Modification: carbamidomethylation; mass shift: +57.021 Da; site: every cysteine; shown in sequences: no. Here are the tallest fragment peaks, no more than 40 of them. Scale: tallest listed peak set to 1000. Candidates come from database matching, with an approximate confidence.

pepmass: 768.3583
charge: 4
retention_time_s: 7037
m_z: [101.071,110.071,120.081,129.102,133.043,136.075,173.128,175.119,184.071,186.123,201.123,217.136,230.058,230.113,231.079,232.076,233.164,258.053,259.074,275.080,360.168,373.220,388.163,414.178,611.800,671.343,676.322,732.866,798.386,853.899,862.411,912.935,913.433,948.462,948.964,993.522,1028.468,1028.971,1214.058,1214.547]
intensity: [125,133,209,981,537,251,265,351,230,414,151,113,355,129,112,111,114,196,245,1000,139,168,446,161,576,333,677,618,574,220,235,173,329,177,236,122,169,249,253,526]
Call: CNLAGKPCICATQMLESMTYNPRPTR at M+1
Match probability: 85%
Modifications: only the fixed ones
Molecular formula: C126H209N39O40S5
Calculated monoisotopic mass: 3068.4123 Da
Share of listed intensity explained: 65%
Source protein: Pyruvate kinase (DASC09_000290, A0AAV5QDD5)
Protein positions: 292-317
Residues whose order the peaks leave open: C1-N2, A4-I9, S17-R23, P24-T25
Annotation:
* 101.071 = Q immonium
* 133.043 = a1
* 136.075 = Y immonium
* 175.119 = y1
* 186.123 = internal-GK
* 230.113 = internal-TQ
* 232.076 = internal-CA
* 258.053 = b2-NH3
* 275.080 = b2
* 360.168 = a3
* 373.220 = y3
* 388.163 = b3
* 611.800 = y10(2+)
* 676.322 = y11(2+)
* 732.866 = y12(2+)
* 798.386 = y13(2+)
* 853.899 = y14-NH3(2+)
* 862.411 = y14(2+)
* 912.935 = y15(2+)
* 913.433 = y15(2+) isotope
* 948.462 = y16(2+)
* 948.964 = y16(2+) isotope
* 1028.468 = y17(2+)
* 1028.971 = y17(2+) isotope

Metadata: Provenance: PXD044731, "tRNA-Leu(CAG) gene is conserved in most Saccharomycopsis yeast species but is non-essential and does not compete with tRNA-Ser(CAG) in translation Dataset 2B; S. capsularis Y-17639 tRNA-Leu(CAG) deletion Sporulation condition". The biological material was derived from Saccharomycopsis capsularis. Conditions of this sample: strain: NRRL Y-17639; genotype: tRNA-Leu(CAG) deletion; material: cells; treatment: sporulation condition; medium: YM agar; time: 24 days at 25 °C. Digestion of the proteins employed trypsin. Instrument: Q Exactive (fragmentation by HCD).